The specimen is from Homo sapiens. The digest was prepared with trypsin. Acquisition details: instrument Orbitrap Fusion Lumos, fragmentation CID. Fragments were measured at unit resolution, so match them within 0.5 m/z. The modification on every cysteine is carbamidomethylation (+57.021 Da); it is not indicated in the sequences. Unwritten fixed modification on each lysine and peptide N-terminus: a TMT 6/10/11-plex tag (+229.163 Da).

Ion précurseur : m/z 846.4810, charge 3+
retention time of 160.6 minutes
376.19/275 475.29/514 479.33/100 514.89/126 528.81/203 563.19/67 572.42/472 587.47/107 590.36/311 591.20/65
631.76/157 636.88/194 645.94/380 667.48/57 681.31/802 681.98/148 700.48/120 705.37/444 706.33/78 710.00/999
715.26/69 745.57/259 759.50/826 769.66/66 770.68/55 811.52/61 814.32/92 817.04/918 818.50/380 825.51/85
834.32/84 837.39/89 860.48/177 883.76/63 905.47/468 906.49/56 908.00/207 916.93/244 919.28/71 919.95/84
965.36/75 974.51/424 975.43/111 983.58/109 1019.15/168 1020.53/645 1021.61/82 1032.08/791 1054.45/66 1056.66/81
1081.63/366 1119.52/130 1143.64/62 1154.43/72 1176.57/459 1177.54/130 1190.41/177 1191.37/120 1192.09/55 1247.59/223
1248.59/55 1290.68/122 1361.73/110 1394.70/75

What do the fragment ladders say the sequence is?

The precursor ion (m/z 846.4810, charge 3+) has a neutral mass of 2536.421 Da.

From the C-terminus, the y series, with water plus one proton (19.018) as its origin:
y1 376.19: +357.17 = K(+229.16)
y2 475.29: +99.10 = V
y3 590.36: +115.07 = D
y4 705.37: +115.01 = D
y5 818.50: +113.13 = L/I
y6 905.47: +86.97 = S
y7 1020.53: +115.06 = D
y8 1119.52: +98.99 = V
y9 1176.57: +57.05 = G
y10 1247.59: +71.02 = A
y11 1394.70: +147.11 = F
Last y ion to whole peptide (MH+): 1142.73 = an open gap

b ions read from the N-terminal end; the starting point is a proton (1.007):
b1 587.47: +586.46 = K(+229.16) with the terminal +229.16
b2 700.48: +113.01 = L/I
b? 1056.66: +356.18 = an open gap
b? 1143.64: +86.98 = S
b? 1290.68: +147.04 = F
b? 1361.73: +71.05 = A

Partial sequence: KL{356.18}SFAGVDSLDDVK. Any L could be I.

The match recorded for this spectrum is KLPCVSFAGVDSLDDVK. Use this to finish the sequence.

Gap 356.18 -> PC[+57.0215]V (356.152)
Its calculated mass is 2536.418 Da, and the precursor gives 2536.421.

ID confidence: 99%
Assigned peaks: y1+ at 376.19, y2+ at 475.29, b4++ at 479.33, b5++ at 528.81, b6++ at 572.42, b1+ at 587.47, y3+ at 590.36, y3+ M+1 at 591.20, b7++ at 645.94, b8++ at 681.31, b2+ at 700.48, y4+ at 705.37, y4+ M+1 at 706.33, b9++ at 710.00, b10++ at 759.50, a3+ at 769.66, b11++ at 817.04, y5+ at 818.50, b12++ at 860.48, y6+ at 905.47, y6+ M+1 at 906.49, b13-H2O++ at 908.00, b13++ at 916.93, y15++ at 919.95, b14++ at 974.51, y7+ at 1020.53, y7+ M+1 at 1021.61, b15++ at 1032.08, b5+ at 1056.66, b16++ at 1081.63, y8+ at 1119.52, b6+ at 1143.64, y9+ at 1176.57, y9+ M+1 at 1177.54, y10+ at 1247.59, y10+ M+1 at 1248.59, b7+ at 1290.68, b8+ at 1361.73, y11+ at 1394.70